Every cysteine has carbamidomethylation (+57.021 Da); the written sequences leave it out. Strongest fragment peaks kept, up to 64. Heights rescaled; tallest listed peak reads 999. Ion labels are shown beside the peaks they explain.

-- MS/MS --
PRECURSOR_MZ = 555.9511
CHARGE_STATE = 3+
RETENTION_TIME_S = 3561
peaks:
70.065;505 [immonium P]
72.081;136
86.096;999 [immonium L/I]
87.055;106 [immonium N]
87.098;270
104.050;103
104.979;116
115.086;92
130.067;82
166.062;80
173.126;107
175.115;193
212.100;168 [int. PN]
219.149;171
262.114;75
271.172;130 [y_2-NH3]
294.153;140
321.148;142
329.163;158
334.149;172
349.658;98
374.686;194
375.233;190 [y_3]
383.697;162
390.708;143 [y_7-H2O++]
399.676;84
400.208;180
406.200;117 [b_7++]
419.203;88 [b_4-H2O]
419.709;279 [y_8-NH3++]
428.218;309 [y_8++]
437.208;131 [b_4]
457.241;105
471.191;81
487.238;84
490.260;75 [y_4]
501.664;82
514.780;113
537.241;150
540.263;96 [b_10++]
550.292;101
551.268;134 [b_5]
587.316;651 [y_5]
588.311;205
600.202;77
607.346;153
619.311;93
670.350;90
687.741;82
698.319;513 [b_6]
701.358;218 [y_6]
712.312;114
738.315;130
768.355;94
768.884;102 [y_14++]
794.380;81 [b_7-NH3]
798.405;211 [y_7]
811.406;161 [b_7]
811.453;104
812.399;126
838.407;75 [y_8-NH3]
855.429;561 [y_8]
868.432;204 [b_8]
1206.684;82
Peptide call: EHGINFIGPNPDSIR, very strong, 99%
Mods: none; Matched intensity: 56%; Cleavages seen: 10 of 14

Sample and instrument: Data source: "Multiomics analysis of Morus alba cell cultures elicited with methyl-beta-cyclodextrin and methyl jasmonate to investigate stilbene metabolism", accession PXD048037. organism=Morus alba. Sample details: material: suspension culture cells; extract: total protein, phenol extraction, tryptic digest. The digesting enzyme was trypsin. Setup: 6550 iFunnel Q-TOF LC/MS, CID.